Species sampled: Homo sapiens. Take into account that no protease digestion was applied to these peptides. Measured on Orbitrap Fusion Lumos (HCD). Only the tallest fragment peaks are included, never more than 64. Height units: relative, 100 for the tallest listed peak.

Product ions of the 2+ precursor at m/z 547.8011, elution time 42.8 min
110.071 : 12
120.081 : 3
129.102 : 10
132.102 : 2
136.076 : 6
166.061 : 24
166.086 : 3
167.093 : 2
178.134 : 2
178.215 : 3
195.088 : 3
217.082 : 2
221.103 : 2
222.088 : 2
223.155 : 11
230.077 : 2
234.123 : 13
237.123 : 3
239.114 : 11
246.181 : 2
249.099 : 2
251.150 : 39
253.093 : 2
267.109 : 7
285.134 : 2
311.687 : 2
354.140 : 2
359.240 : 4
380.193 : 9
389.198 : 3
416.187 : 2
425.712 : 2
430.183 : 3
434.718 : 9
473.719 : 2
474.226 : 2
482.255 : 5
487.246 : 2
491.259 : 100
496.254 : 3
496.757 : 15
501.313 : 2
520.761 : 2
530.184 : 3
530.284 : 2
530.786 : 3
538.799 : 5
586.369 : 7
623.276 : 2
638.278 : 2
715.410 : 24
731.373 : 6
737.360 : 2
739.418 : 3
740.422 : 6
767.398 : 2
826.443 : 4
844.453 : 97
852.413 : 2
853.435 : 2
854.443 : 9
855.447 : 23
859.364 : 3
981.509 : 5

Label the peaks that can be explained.
  132.102 y1
  359.240 y3
  586.369 y5
  715.410 y6
  844.453 y7
  981.509 y8
  491.259 y8^2
  251.150 b2
  380.193 b3
  623.276 b5
  482.255 b8^2
  826.443 y7-H2O
  223.155 a2
  538.799 precursor-H2O^2
  239.114 int. HE-CO
  249.099 int. HE-H2O
  267.109 int. HE
  110.071 Imm-H

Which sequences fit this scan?
IHEENIARL 99%

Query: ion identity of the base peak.
That's y8^2 at m/z 491.259, in other words the last 8 residues (HEENIARL), charge 2+.

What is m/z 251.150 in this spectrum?
m/z 251.150, ion b2, the first 2 residues (IH), charge 1+.